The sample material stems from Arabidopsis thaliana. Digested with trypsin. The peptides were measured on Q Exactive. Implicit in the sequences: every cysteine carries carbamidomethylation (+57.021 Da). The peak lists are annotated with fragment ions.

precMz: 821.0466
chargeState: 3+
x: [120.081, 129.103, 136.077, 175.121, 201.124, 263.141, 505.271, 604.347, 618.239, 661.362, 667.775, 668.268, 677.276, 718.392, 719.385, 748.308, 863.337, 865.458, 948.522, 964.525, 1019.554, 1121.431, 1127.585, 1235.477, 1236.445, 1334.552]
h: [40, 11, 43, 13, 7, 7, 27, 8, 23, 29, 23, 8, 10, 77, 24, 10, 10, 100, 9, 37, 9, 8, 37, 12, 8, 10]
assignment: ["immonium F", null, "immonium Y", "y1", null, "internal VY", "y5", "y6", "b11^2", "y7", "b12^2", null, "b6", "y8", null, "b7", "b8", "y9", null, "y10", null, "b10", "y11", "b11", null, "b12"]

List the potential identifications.
SFHSM[Oxidation]AADEENVYVFGGVSATAR
Conf.: 99%

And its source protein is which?
Thiohydroximate-O-sulfate sulfur/sulfate-lyase (nitrile-forming) NSP1 (NSP1, Q9SDM9), residues 270 to 292; the same sequence is also encoded elsewhere (other genes: 5).

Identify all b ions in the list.
b6, b7, b8, b10, b11 and b12.

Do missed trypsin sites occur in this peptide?
Missed cleavages: none.

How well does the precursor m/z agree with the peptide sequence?
By calculation the m/z is 821.0411, which means an error of +6.7 ppm.